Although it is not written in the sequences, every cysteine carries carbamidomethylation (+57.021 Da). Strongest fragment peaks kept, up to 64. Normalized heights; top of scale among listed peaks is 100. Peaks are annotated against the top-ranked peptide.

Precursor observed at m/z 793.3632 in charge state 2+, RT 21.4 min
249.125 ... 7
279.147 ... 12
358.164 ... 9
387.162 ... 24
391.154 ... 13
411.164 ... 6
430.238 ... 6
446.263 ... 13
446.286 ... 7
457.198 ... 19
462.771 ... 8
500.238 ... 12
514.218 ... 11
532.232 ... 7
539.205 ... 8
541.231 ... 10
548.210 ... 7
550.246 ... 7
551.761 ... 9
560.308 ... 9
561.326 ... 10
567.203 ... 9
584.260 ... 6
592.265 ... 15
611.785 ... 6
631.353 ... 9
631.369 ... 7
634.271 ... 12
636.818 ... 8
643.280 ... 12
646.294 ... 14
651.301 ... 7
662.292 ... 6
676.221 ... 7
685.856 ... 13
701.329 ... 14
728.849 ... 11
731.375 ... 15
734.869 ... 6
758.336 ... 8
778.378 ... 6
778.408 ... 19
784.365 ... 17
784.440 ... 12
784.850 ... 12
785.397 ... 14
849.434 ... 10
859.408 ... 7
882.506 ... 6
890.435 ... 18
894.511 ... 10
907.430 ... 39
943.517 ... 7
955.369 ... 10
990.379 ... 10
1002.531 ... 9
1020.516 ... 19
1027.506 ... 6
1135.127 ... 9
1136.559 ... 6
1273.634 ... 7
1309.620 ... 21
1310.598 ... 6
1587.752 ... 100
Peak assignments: 560.308: y5; 631.353: y6; 778.378: y7; 907.430: y8; 1020.516: y9; 611.785: y11++; 1309.620: y12; 728.849: y13++; 955.369: b8; 646.294: y12-H2O++; 249.125: a2; 784.365: precursor-H2O++; 784.850: precursor-NH3++
Proposed sequence: EFSSDIEM[Oxidation]ANSALR
Estimated confidence: confident, 99%
Other possibilities: none
Modifications: oxidation on M8
Theoretical neutral mass: 1584.7090 Da
Mass error: +1.8 ppm
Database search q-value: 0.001
Observed mass: 1584.712 Da
Residues whose order the peaks leave open: S4-D5, N10-R14

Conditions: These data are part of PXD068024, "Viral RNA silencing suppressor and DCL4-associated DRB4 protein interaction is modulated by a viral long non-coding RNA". The specimen is from Nicotiana benthamiana. Conditions of this sample: material: leaf; treatment: TurboID-EYFP-p14 (bait); extract: streptavidin enrichment of biotinylated proteins; dose: 200 µM biotin; time: 40 h post-infiltration plus 6 h biotin; method: timsTOF Pro 2, DDA. The protease used was trypsin.